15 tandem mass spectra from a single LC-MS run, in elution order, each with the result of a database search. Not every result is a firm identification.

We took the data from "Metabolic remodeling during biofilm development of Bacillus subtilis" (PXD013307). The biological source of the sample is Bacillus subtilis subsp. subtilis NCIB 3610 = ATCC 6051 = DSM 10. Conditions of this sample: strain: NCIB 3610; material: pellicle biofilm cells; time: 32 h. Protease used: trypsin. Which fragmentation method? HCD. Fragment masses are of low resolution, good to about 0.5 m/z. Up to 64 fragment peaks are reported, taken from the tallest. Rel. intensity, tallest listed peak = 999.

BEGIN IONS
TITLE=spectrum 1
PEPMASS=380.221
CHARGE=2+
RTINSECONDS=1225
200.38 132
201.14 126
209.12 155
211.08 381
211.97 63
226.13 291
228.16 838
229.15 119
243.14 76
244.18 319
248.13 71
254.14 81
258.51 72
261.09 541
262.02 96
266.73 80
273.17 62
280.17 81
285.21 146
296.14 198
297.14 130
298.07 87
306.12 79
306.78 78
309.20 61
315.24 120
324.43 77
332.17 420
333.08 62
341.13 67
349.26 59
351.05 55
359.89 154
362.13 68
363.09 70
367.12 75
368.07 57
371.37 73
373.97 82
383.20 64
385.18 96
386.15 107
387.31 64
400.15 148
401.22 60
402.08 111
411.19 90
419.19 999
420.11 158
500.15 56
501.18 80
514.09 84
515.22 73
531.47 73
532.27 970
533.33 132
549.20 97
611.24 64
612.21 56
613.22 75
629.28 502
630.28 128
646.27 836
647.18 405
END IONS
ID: LNISANK - 0.99
Fragment assignments:
| m/z | ion |
|---|---|
| 261.09 | y2 |
| 332.17 | y3 |
| 419.19 | y4 |
| 532.27 | y5 |
| 266.73 | y5^2 |
| 646.27 | y6 |
| 228.16 | b2 |
| 341.13 | b3 |
| 613.22 | b6 |
| 243.14 | y2-H2O |
| 211.08 | b2-NH3 |
| 411.19 | b4-NH3 |
| 420.11 | y4 iso1 |
| 533.33 | y5 iso1 |
| 647.18 | y6 iso1 |

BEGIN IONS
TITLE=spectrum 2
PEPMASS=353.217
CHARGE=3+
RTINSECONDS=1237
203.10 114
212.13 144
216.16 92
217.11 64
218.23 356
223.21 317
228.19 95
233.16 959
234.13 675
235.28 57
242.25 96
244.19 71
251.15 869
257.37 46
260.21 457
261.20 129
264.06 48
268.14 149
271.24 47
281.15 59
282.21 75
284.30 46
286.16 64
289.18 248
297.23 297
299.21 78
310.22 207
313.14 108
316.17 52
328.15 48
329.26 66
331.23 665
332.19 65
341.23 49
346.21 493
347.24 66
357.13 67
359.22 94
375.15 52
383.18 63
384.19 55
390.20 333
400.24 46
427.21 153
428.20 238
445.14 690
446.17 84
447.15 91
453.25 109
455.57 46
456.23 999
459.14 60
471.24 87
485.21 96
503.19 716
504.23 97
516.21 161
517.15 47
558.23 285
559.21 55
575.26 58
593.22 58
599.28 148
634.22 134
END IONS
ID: KLAASAGIGAAK - 0.99
Fragment assignments:
| m/z | ion |
|---|---|
| 218.23 | y2 |
| 289.18 | y3 |
| 346.21 | y4 |
| 459.14 | y5 |
| 516.21 | y6 |
| 242.25 | b2 |
| 313.14 | b3 |
| 471.24 | b5 |
| 599.28 | b7 |
| 456.23 | b11^2 |
| 453.25 | b5-H2O |
| 517.15 | y6 iso1 |

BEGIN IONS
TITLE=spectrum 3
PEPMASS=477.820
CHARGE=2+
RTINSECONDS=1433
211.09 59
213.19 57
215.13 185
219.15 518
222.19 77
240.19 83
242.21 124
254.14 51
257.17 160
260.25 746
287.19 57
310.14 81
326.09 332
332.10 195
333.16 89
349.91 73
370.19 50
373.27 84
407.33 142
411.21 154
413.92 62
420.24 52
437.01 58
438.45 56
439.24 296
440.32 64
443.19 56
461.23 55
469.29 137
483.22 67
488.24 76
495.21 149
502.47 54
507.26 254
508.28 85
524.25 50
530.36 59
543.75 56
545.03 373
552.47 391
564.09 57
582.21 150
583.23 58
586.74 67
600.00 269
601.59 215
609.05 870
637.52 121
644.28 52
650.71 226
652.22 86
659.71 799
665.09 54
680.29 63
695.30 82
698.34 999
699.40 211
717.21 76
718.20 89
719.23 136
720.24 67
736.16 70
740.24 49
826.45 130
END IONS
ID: KKPLDIIK - 0.99
Fragment assignments:
| m/z | ion |
|---|---|
| 260.25 | y2 |
| 373.27 | y3 |
| 488.24 | y4 |
| 601.59 | y5 |
| 698.34 | y6 |
| 826.45 | y7 |
| 257.17 | b2 |
| 582.21 | b5 |
| 695.30 | b6 |
| 242.21 | y2-H2O |
| 680.29 | y6-H2O |
| 240.19 | b2-NH3 |
| 326.09 | a3 |
| 699.40 | y6 iso1 |

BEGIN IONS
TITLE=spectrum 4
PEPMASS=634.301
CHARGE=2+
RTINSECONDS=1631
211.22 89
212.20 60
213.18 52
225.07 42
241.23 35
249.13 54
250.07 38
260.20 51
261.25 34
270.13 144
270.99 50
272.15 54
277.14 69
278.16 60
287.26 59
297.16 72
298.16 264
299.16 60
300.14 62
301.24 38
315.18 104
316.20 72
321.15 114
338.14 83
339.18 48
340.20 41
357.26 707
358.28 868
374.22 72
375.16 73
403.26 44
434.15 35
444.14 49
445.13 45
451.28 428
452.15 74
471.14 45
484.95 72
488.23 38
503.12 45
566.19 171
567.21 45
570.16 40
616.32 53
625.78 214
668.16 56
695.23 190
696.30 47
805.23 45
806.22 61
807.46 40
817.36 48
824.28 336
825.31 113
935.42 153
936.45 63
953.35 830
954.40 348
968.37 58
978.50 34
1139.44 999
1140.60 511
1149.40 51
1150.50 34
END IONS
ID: KWEEEDIYR - 0.99
Fragment assignments:
| m/z | ion |
|---|---|
| 338.14 | y2 |
| 451.28 | y3 |
| 566.19 | y4 |
| 695.23 | y5 |
| 824.28 | y6 |
| 953.35 | y7 |
| 1139.44 | y8 |
| 570.16 | y8^2 |
| 315.18 | b2 |
| 444.14 | b3 |
| 817.36 | b6 |
| 321.15 | y2-NH3 |
| 434.15 | y3-NH3 |
| 806.22 | y6-H2O |
| 935.42 | y7-H2O |
| 297.16 | b2-H2O |
| 298.16 | b2-NH3 |
| 452.15 | y3 iso1 |
| 567.21 | y4 iso1 |
| 696.30 | y5 iso1 |
| 825.31 | y6 iso1 |
| 936.45 | y7-H2O iso1 |
| 954.40 | y7 iso1 |
| 1140.60 | y8 iso1 |

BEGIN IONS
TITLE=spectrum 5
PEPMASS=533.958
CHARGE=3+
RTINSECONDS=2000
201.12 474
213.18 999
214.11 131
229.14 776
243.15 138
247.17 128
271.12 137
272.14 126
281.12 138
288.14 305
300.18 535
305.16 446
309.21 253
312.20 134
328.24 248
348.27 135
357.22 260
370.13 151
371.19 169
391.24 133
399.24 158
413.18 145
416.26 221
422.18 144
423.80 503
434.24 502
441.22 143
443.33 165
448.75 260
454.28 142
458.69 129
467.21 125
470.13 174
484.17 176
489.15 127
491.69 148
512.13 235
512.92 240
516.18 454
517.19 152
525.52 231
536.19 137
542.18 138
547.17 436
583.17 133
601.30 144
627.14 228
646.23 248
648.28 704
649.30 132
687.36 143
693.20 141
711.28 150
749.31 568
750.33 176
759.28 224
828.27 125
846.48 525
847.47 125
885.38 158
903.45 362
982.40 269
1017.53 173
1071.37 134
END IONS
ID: IVVEAANGPTTLEGTK - 0.99
Fragment assignments:
| m/z | ion |
|---|---|
| 305.16 | y3 |
| 434.24 | y4 |
| 547.17 | y5 |
| 749.31 | y7 |
| 846.48 | y8 |
| 423.80 | y8^2 |
| 903.45 | y9 |
| 1017.53 | y10 |
| 213.18 | b2 |
| 312.20 | b3 |
| 441.22 | b4 |
| 512.13 | b5 |
| 583.17 | b6 |
| 416.26 | y4-H2O |
| 648.28 | y6 or b13^2 |
| 750.33 | y7 iso1 |
| 847.47 | y8 iso1 |

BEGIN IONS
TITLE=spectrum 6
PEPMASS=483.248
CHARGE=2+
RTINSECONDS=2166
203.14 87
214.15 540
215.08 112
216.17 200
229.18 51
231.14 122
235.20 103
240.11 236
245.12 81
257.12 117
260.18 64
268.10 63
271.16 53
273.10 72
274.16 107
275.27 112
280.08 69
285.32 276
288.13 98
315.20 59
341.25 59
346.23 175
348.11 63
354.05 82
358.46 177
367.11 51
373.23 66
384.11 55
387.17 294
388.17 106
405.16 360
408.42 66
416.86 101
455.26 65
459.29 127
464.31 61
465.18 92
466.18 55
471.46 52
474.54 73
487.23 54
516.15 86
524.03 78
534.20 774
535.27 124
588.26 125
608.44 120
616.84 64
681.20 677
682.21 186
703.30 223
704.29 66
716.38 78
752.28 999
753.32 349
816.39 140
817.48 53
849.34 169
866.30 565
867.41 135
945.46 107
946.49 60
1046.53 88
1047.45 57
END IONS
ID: VNAFEMVR - 0.99
Fragment assignments:
| m/z | ion |
|---|---|
| 274.16 | y2 |
| 405.16 | y3 |
| 534.20 | y4 |
| 681.20 | y5 |
| 341.25 | y5^2 |
| 752.28 | y6 |
| 866.30 | y7 |
| 214.15 | b2 |
| 285.32 | b3 |
| 387.17 | y3-H2O |
| 516.15 | y4-H2O |
| 849.34 | y7-NH3 |
| 268.10 | b3-NH3 |
| 257.12 | a3 or y2-NH3 |
| 388.17 | y3-H2O iso1 |
| 535.27 | y4 iso1 |
| 682.21 | y5 iso1 |
| 753.32 | y6 iso1 |
| 867.41 | y7 iso1 |

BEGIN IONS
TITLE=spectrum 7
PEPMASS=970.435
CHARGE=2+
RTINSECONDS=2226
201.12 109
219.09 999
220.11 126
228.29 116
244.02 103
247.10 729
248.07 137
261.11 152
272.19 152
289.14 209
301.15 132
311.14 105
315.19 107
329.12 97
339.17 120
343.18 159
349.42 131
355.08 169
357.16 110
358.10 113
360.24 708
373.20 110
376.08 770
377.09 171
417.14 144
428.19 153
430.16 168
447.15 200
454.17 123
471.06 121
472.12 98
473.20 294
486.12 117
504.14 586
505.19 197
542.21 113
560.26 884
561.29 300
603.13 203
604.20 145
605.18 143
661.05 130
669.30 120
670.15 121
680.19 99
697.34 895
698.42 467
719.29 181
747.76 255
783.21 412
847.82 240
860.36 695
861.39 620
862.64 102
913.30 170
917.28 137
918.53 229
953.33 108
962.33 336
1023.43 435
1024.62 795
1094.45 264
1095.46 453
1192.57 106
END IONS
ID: DMEAGVENAYYHSIANR - 0.99
Fragment assignments:
| m/z | ion |
|---|---|
| 289.14 | y2 |
| 360.24 | y3 |
| 473.20 | y4 |
| 560.26 | y5 |
| 697.34 | y6 |
| 860.36 | y7 |
| 1023.43 | y8 |
| 1094.45 | y9 |
| 669.30 | y11^2 |
| 783.21 | y14^2 |
| 247.10 | b2 |
| 376.08 | b3 |
| 447.15 | b4 |
| 504.14 | b5 |
| 603.13 | b6 |
| 917.28 | b9 |
| 343.18 | y3-NH3 |
| 358.10 | b3-H2O |
| 486.12 | b5-H2O |
| 219.09 | a2 |
| 377.09 | b3 iso1 |
| 505.19 | b5 iso1 |
| 561.29 | y5 iso1 |
| 698.42 | y6 iso1 |

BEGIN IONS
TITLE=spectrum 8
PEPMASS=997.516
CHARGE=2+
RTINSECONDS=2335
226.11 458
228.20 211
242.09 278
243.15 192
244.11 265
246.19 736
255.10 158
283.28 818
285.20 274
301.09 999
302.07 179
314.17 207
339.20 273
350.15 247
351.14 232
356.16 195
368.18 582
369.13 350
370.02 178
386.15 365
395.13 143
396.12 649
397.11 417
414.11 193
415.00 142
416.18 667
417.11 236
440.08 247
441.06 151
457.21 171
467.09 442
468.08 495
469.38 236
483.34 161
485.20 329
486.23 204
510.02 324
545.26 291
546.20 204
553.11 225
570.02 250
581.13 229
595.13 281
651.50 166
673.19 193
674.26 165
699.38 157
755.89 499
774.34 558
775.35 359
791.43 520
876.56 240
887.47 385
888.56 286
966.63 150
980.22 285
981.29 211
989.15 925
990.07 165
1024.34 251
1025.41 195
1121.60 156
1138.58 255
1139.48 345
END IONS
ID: ENGLALEENHLTQEGLVK - 0.99
Fragment assignments:
| m/z | ion |
|---|---|
| 246.19 | y2 |
| 416.18 | y4 |
| 545.26 | y5 |
| 774.34 | y7 |
| 887.47 | y8 |
| 1138.58 | y10 |
| 570.02 | y10^2 |
| 755.89 | y13^2 |
| 244.11 | b2 |
| 301.09 | b3 |
| 414.11 | b4 |
| 485.20 | b5 |
| 228.20 | y2-H2O |
| 1121.60 | y10-NH3 |
| 226.11 | b2-H2O |
| 396.12 | b4-H2O |
| 467.09 | b5-H2O |
| 468.08 | b5-NH3 |
| 386.15 | a4 |
| 457.21 | a5 |
| 417.11 | y4 iso1 |
| 775.35 | y7 iso1 |

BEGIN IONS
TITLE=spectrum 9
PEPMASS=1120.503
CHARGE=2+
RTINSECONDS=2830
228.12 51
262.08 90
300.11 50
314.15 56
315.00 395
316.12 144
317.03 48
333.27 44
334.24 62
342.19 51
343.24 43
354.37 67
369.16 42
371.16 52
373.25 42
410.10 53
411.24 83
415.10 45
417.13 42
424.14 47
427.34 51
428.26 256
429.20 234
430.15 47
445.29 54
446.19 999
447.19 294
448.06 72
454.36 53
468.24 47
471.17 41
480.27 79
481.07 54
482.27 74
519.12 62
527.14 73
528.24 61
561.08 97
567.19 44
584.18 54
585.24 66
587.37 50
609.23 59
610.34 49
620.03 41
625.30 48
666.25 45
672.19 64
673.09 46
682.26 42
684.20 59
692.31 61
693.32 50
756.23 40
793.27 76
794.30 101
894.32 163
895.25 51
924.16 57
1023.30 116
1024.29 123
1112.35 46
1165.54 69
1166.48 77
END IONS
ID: GLGEM[Oxidation]NATQLWETTMDPSSR - 0.85
Fragment assignments:
| m/z | ion |
|---|---|
| 262.08 | y2 |
| 446.19 | y4 |
| 561.08 | y5 |
| 692.31 | y6 |
| 793.27 | y7 |
| 894.32 | y8 |
| 1023.30 | y9 |
| 228.12 | b3 |
| 428.26 | y4-H2O |
| 672.19 | b7-NH3 |
| 447.19 | y4 iso1 |
| 895.25 | y8 iso1 |

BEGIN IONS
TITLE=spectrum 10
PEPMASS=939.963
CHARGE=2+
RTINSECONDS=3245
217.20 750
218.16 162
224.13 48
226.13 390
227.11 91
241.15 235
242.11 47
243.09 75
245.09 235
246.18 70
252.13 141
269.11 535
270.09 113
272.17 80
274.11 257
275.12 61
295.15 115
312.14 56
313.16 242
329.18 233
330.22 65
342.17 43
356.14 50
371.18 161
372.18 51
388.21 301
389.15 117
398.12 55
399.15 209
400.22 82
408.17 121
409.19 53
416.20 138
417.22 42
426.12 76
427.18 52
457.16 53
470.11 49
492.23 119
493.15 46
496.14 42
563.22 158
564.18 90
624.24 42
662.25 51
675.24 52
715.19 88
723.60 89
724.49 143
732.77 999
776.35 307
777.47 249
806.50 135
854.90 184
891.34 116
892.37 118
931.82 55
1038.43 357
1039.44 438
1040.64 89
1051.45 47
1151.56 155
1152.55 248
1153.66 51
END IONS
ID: GNPFPQSIFDNVAYGPR - 0.99
Fragment assignments:
| m/z | ion |
|---|---|
| 272.17 | y2 |
| 329.18 | y3 |
| 492.23 | y4 |
| 563.22 | y5 |
| 662.25 | y6 |
| 776.35 | y7 |
| 891.34 | y8 |
| 1038.43 | y9 |
| 1151.56 | y10 |
| 732.77 | y13^2 |
| 854.90 | y15^2 |
| 269.11 | b3 |
| 416.20 | b4 |
| 312.14 | y3-NH3 |
| 252.13 | b3-NH3 |
| 398.12 | b4-H2O |
| 399.15 | b4-NH3 |
| 496.14 | b5-NH3 |
| 624.24 | b6-NH3 |
| 241.15 | a3 |
| 388.21 | a4 |
| 417.22 | b4 iso1 |
| 493.15 | y4 iso1 |

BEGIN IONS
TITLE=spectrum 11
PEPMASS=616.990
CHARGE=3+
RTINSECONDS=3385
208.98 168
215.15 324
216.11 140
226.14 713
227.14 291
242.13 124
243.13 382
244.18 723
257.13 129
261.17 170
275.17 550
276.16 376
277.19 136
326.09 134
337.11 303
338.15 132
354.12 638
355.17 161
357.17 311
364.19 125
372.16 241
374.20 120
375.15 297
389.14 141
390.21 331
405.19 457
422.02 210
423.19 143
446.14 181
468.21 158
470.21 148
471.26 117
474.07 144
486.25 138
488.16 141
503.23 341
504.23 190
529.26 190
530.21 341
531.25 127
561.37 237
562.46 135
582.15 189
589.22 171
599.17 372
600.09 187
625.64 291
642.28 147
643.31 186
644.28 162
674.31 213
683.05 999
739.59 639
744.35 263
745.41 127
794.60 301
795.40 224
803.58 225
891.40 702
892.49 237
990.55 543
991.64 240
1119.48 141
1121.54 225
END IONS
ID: ENQLDQMVFQLIDKK - 0.99
Fragment assignments:
| m/z | ion |
|---|---|
| 275.17 | y2 |
| 390.21 | y3 |
| 503.23 | y4 |
| 744.35 | y6 |
| 891.40 | y7 |
| 446.14 | y7^2 |
| 990.55 | y8 |
| 1121.54 | y9 |
| 561.37 | y9^2 |
| 625.64 | y10^2 |
| 683.05 | y11^2 |
| 739.59 | y12^2 |
| 803.58 | y13^2 |
| 244.18 | b2 |
| 372.16 | b3 |
| 257.13 | y2-H2O |
| 486.25 | y4-NH3 |
| 354.12 | b3-H2O |
| 468.21 | b4-NH3 |
| 582.15 | b5-H2O |
| 355.17 | b3-H2O iso1 |
| 745.41 | y6 iso1 |
| 892.49 | y7 iso1 |
| 991.64 | y8 iso1 |

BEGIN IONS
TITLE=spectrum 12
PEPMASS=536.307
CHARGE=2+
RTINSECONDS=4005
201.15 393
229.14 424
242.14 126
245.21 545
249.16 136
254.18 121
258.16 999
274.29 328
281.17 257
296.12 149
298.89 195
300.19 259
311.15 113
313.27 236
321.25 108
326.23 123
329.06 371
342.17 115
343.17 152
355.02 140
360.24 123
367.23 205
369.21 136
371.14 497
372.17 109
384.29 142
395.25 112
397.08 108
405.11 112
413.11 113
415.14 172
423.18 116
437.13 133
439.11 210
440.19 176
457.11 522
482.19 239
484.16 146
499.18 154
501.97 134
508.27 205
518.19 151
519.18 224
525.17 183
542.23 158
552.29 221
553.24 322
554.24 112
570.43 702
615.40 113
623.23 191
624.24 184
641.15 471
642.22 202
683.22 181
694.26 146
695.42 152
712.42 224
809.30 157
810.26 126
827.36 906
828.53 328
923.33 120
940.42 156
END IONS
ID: SGLAQLAADLL - 0.99
Fragment assignments:
| m/z | ion |
|---|---|
| 245.21 | y2 |
| 360.24 | y3 |
| 615.40 | y6 |
| 258.16 | b3 |
| 329.06 | b4 |
| 457.11 | b5 |
| 570.43 | b6 |
| 641.15 | b7 |
| 712.42 | b8 |
| 827.36 | b9 |
| 940.42 | b10 |
| 342.17 | y3-H2O |
| 311.15 | b4-H2O |
| 552.29 | b6-H2O |
| 623.23 | b7-H2O |
| 695.42 | b8-NH3 |
| 809.30 | b9-H2O |
| 642.22 | b7 iso1 |
| 828.53 | b9 iso1 |

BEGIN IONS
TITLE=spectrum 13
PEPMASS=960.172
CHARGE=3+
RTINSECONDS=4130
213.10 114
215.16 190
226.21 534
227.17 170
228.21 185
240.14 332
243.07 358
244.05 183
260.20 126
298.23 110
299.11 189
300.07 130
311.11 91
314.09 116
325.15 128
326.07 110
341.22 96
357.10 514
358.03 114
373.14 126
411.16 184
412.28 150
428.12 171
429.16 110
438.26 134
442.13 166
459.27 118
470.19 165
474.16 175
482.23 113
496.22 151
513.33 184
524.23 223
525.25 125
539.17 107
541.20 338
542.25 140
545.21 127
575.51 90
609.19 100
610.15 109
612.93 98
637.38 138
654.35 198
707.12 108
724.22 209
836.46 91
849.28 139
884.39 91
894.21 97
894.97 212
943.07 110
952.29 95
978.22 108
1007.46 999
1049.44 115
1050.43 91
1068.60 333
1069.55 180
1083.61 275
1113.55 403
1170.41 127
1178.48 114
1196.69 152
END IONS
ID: LENIAIPDPKPAMFYEAEEFVTLIK - 0.99
Fragment assignments:
| m/z | ion |
|---|---|
| 260.20 | y2 |
| 373.14 | y3 |
| 474.16 | y4 |
| 1049.44 | y9 |
| 1178.48 | y10 |
| 1007.46 | y17^2 |
| 1113.55 | y19^2 |
| 243.07 | b2 |
| 357.10 | b3 |
| 470.19 | b4 |
| 541.20 | b5 |
| 654.35 | b6 |
| 524.23 | b5-NH3 |
| 215.16 | a2 |
| 358.03 | b3 iso1 |
| 542.25 | b5 iso1 |
| 1050.43 | y9 iso1 |

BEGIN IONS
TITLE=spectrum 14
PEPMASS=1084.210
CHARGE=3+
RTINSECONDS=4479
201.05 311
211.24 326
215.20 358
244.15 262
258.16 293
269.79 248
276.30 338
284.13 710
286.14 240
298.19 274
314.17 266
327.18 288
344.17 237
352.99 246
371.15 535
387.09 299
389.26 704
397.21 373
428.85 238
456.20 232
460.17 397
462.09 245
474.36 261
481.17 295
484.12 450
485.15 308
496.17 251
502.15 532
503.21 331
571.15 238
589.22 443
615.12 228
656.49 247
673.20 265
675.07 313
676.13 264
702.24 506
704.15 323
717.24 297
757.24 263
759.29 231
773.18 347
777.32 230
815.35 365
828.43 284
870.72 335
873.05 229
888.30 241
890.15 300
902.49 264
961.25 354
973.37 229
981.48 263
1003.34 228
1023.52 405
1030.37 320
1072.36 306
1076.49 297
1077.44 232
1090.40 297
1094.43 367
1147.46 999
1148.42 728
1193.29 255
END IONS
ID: SIMGLMSLAVSTGTEVTLIAQGEDEQEALEK - 0.90
Fragment assignments:
| m/z | ion |
|---|---|
| 276.30 | y2 |
| 389.26 | y3 |
| 460.17 | y4 |
| 589.22 | y5 |
| 717.24 | y6 |
| 961.25 | y8 |
| 481.17 | y8^2 |
| 1090.40 | y9 |
| 1147.46 | y10 |
| 1030.37 | y19^2 |
| 201.05 | b2 |
| 502.15 | b5 |
| 1003.34 | b10 |
| 258.16 | y2-H2O |
| 571.15 | y5-H2O |
| 314.17 | b3-H2O |
| 815.35 | b8-H2O |
| 371.15 | b4-H2O or y3-H2O |
| 828.43 | y7-H2O or y15-H2O^2 |
| 1148.42 | y10 iso1 |

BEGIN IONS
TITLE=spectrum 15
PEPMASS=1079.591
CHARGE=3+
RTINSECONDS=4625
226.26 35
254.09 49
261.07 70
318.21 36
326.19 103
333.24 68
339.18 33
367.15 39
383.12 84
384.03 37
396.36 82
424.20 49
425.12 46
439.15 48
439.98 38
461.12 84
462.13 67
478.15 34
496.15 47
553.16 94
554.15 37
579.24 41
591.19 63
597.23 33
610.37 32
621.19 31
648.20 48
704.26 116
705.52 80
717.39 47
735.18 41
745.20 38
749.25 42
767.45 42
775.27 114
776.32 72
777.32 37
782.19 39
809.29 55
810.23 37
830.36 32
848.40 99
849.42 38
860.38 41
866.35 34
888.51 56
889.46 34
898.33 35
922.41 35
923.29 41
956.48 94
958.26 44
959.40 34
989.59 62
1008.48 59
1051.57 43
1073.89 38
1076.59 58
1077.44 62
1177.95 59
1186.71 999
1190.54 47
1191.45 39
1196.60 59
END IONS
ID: GLGPVELTVPYAEPTLHVLTNILGFTEISR - 0.60
Fragment assignments:
| m/z | ion |
|---|---|
| 809.29 | y7 |
| 922.41 | y8 |
| 956.48 | y17^2 |
| 704.26 | y19^3 |
| 424.20 | b5 |
| 553.16 | b6 |
| 767.45 | b8 |
| 866.35 | b9 |
| 396.36 | y7-H2O^2 or a5 |
| 554.15 | b6 iso1 |
| 810.23 | y7 iso1 |